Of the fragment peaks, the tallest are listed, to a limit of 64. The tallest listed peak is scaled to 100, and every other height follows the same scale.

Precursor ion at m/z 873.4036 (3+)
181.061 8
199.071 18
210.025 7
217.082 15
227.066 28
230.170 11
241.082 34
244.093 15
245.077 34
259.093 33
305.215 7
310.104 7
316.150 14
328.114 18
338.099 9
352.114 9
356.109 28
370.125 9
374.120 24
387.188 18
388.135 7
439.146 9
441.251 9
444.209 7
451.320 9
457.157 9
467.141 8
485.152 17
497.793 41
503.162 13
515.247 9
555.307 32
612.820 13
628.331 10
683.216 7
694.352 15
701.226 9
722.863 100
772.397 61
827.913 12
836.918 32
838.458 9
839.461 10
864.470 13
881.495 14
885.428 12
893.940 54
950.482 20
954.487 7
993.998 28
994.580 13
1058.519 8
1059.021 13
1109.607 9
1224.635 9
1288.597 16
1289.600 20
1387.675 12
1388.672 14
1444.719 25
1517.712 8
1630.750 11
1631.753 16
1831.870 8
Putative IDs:
* EDEEESLNEVGYDDIGGC[Carbamidomethyl]RK[TMTpro] | confident
Modified residues: carbamidomethylation on C18 and a TMTpro tag on K20
Cleavages seen: 15 of 19
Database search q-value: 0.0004
From protein: Transitional endoplasmic reticulum ATPase (Vcp, Q01853)
Position in protein: 192-211
Organism: Mus musculus
Neutral mass: 2617.189 Da
Order not fixed by the main ion series: E1-D2, G16-R19
Peak assignments: 451.320 [y(1)], 881.495 [y(5)], 441.251 [y(5)^2], 994.580 [y(6)], 497.793 [y(6)^2], 1109.607 [y(7)], 555.307 [y(7)^2], 1224.635 [y(8)], 612.820 [y(8)^2], 694.352 [y(9)^2], 1444.719 [y(10)], 722.863 [y(10)^2], 772.397 [y(11)^2], 836.918 [y(12)^2], 893.940 [y(13)^2], 950.482 [y(14)^2], 993.998 [y(15)^2], 1058.519 [y(16)^2], 245.077 [b(2)], 374.120 [b(3)], 503.162 [b(4)], 864.470 [y(5)-NH3], 827.913 [y(12)-H2O^2], 885.428 [y(13)-NH3^2], 227.066 [b(2)-H2O], 356.109 [b(3)-H2O], 485.152 [b(4)-H2O], 701.226 [b(6)-H2O], 217.082 [a(2)], 241.082 [int(EE-H2O)], 244.093 [int(NE)], 259.093 [int(EE)], 370.125 [int(EEE-H2O)], 388.135 [int(EEE)], 444.209 [int(ESLN)], 305.215 [tag ion], 1059.021 [y(16)^2 isotope]

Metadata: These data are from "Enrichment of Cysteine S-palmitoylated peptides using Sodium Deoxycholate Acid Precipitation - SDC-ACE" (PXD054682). Species in the dataset: Acyrthosiphon pisum and Mus musculus. Sample details: material: tissue membrane protein fraction (pooled TMT mix of six tissues); tmt channels: kidney, heart, brain, liver, brown adipose tissue, white adipose tissue (2 replicates each), tissue mixture; extract: SDC-ACE enriched de-palmitoylated peptides; method: TMTpro labelling, high pH RP fractionation, Orbitrap Exploris 480, HCD; fraction: high pH fraction 05. Protease for the digest: trypsin. Spectra were acquired by HCD fragmentation.